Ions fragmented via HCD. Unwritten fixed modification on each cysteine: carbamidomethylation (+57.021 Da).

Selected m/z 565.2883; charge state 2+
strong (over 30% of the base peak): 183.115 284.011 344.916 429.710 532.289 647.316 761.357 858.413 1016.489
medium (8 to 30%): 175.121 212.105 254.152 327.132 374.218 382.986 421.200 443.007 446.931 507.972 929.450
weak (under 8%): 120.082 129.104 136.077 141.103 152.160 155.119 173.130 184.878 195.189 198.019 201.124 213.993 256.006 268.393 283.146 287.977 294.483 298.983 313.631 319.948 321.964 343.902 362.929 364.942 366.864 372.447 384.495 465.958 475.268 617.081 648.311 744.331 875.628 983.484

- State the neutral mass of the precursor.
  Subtract 1.00728 from the m/z and multiply the result by 2: 1128.562 Da.

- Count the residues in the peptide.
  11 residues in total.

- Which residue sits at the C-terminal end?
  That is arginine (R).

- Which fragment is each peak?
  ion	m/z
a2	173.130
y1	175.121
b2-18	183.115
b2	201.124
internal PN	212.105
b3-18	254.152
internal PND	327.132
y3	374.218
y8-17(2+)	421.200
y8(2+)	429.710
y4	475.268
y5	532.289
y6	647.316
y7-17	744.331
y7	761.357
y8	858.413
y9	929.450
y10	1016.489

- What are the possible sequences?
  ISAPNDGTAQR
Est. probability: 99%
Other candidates: -

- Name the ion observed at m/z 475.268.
  The ion y4 gives the peak at m/z 475.268; it corresponds to the last 4 residues (TAQR), charge 1+.

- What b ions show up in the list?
  b2.

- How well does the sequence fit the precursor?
  From the calculated m/z, 565.2835, an error of +8.6 ppm follows.

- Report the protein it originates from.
  Tyrosyl-DNA phosphodiesterase 1 (TDP1, Q9NUW8), residues 116 to 126.